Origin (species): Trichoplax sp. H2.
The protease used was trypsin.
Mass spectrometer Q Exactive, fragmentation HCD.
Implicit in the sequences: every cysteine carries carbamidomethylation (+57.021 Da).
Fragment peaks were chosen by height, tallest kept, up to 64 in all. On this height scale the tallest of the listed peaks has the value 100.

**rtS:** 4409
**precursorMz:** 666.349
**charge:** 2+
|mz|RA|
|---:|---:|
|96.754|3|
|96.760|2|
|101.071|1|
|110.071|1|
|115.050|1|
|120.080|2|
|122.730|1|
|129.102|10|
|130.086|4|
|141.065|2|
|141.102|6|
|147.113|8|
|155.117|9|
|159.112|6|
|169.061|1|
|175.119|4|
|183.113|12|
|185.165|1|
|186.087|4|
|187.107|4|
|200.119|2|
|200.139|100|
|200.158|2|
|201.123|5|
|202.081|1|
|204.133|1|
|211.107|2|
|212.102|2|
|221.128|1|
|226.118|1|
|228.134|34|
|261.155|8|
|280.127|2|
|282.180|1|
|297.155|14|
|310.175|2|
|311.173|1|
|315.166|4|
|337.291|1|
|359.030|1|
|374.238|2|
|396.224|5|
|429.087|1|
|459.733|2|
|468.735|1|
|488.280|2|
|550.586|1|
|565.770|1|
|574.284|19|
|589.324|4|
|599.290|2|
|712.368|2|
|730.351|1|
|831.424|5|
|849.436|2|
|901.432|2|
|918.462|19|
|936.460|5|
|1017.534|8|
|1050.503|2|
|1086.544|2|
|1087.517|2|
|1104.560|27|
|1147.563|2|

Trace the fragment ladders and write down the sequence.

For the precursor at m/z 666.349 in charge state 2+, the neutral mass is 1330.683 Da.

y-ion series, C-terminus onward, starting at 19.018 (water plus a proton):
y1 147.113: +128.095 = K
y2 261.155: +114.042 = N
y3 374.238: +113.083 = L/I
y4 488.280: +114.042 = N
y5 589.324: +101.044 = T
y7 831.424: +242.100 = a gap, perhaps N + Q
y8 918.462: +87.038 = S
y9 1017.534: +99.072 = V
y10 1104.560: +87.026 = S
Mass difference, last y ion to MH+: 227.13 = a gap, perhaps A + R, or L/I + N, or Q + V

The b series is read from the N-terminus and starts from a proton (1.007):
b2 228.134: +227.127 = a gap, perhaps A + R, or L/I + N, or Q + V
b3 315.166: +87.032 = S

Reading, N- to C-terminus: [227.127 Da]SVS[242.100 Da]TNLNK (unresolved stretches are given as masses). Leu and Ile weigh the same, so both are written L.

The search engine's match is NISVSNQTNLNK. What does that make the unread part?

- NI: calculated 227.127, observed 227.127
- NQ: calculated 242.102, observed 242.100
The peptide's calculated mass is 1330.684 Da.

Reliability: 99%
Marked peaks: 147.113 [y1 +K], 261.155 [y2 +N], 374.238 [y3 +L], 488.280 [y4 +N], 589.324 [y5 +T], 831.424 [y7 +NQ], 918.462 [y8 +S], 459.733 [y8^2], 1017.534 [y9 +V], 1104.560 [y10 +S], 228.134 [b2 +NI], 315.166 [b3 +S], 129.102 [y1-H2O], 130.086 [y1-NH3], 901.432 [y8-NH3], 1086.544 [y10-H2O], 1087.517 [y10-NH3], 211.107 [b2-NH3], 297.155 [b3-H2O], 396.224 [b4-H2O], 200.139 [a2], 159.112 [internal SV-CO], 183.113 [internal IS-H2O], 187.107 [internal SV], 201.123 [internal IS], 202.081 [internal SN], 101.071 [imm. Q]
Further peaks fit a co-eluting peptide: ANPNSHLNFYR, 2+, precursor 666.83. Ions: 175.119 [y1], 186.087 [b2], 599.290 [y4], 849.436 [y6], 936.460 [y7], 1050.503 [y8], 1147.563 [y9]